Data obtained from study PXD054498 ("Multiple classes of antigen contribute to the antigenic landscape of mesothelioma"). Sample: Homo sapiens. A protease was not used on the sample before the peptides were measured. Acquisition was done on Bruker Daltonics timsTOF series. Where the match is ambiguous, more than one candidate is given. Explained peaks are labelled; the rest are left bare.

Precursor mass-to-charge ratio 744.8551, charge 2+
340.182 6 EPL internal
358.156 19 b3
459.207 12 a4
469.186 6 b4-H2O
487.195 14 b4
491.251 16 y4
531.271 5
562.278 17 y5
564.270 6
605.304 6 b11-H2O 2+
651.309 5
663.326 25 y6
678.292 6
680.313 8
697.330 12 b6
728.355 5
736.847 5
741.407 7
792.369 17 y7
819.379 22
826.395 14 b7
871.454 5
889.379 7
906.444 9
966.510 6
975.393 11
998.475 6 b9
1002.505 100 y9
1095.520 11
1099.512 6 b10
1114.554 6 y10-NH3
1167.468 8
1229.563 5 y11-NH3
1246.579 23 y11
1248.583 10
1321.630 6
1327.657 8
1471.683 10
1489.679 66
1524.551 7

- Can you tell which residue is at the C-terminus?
  N, that is, asparagine.

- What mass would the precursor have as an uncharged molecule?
  Computed: 1487.696 Da. Method: (m/z − 1.00728) × 2.

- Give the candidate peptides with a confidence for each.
  LEDEPLETATKEN
Estimated confidence: 99%

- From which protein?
  Erlin-2 (ERLIN2, O94905), residues 327 to 339.

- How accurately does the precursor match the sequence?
  The calculated value is m/z 744.8568, and the resulting error is -2.3 ppm.